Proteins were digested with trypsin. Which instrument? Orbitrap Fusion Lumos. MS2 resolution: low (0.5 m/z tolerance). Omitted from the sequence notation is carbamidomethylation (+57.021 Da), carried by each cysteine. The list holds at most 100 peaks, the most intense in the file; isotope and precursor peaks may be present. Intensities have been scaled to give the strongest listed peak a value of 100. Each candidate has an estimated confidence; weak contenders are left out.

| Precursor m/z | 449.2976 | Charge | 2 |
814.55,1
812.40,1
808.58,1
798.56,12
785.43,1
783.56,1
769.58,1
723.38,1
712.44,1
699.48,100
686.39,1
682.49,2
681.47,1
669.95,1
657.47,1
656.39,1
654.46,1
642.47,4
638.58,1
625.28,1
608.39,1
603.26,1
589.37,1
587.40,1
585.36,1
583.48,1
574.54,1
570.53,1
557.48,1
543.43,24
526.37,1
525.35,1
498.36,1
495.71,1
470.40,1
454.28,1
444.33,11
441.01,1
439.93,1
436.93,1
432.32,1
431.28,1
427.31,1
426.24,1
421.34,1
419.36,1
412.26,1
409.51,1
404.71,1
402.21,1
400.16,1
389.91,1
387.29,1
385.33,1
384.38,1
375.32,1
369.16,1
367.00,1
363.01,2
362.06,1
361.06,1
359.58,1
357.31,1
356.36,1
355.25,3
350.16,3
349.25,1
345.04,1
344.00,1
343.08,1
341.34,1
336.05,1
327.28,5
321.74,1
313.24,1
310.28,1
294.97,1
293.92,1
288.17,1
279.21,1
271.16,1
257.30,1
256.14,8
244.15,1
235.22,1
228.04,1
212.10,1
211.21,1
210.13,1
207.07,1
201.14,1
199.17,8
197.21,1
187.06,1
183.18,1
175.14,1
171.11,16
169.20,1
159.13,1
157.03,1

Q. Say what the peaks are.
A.
- 444.33: y4
- 543.43: y5
- 642.47: y6
- 699.48: y7
- 350.16: y7 2+
- 798.56: y8
- 199.17: b2
- 256.14: b3
- 355.25: b4
- 171.11: a2
- 327.28: a4
- 356.36: b4 M+1

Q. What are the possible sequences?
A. VVGVVGVLR
Posterior probability: 0.99

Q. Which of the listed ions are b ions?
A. b2, b3 and b4.